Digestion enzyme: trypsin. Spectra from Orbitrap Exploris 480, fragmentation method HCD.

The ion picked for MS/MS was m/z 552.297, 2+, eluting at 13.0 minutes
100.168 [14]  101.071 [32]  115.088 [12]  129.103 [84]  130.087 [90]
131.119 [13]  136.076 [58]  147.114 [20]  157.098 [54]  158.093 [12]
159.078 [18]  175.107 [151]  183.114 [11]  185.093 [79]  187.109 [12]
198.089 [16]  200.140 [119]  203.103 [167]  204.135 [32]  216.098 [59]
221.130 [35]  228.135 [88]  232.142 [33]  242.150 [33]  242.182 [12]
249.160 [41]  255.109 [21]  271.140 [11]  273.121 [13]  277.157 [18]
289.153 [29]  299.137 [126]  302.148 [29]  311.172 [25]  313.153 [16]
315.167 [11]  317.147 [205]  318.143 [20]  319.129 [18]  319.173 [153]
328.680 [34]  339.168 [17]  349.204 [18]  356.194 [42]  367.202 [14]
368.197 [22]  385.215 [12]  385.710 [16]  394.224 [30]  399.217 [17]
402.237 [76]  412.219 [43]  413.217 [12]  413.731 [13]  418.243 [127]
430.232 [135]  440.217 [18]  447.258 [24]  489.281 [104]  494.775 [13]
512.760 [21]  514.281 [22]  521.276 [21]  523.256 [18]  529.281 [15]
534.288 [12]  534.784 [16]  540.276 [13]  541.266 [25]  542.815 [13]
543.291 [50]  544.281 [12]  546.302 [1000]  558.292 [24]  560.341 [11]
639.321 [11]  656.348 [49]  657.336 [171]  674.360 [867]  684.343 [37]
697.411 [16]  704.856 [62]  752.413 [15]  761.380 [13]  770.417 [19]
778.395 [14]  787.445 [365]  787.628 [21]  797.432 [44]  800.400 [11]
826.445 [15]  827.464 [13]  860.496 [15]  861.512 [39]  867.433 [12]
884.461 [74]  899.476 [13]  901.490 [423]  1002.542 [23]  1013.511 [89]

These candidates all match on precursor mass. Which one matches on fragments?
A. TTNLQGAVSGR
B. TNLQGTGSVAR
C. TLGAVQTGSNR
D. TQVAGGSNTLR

A, namely TTNLQGAVSGR.

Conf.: secure
What each peak is:
101.071	imm Q
158.093	y(1)-NH3
175.107	a(2)
185.093	b(2)-H2O
187.109	VS internal
198.089	TN-H2O internal
200.140	NL-CO internal
203.103	b(2)
216.098	TN internal
228.135	NL internal
232.142	y(2)
242.150	LQ internal
289.153	a(3)
299.137	b(3)-H2O
302.148	y(3)-NH3
315.167	GAVS internal
317.147	b(3)
319.173	y(3)
328.680	y(7)-H2O²⁺
356.194	NLQ internal
385.710	y(8)-NH3²⁺
394.224	y(8)²⁺
402.237	a(4)
412.219	b(4)-H2O
413.217	NLQG internal
418.243	y(4)
430.232	b(4)
489.281	y(5)
540.276	b(5)-H2O
541.266	b(5)-NH3
543.291	precursor-H2O²⁺
546.302	y(6)
558.292	b(5)
656.348	y(7)-H2O
657.336	y(7)-NH3
674.360	y(7)
770.417	y(8)-NH3
787.445	y(8)
884.461	y(9)-NH3
901.490	y(9)
1002.542	y(10)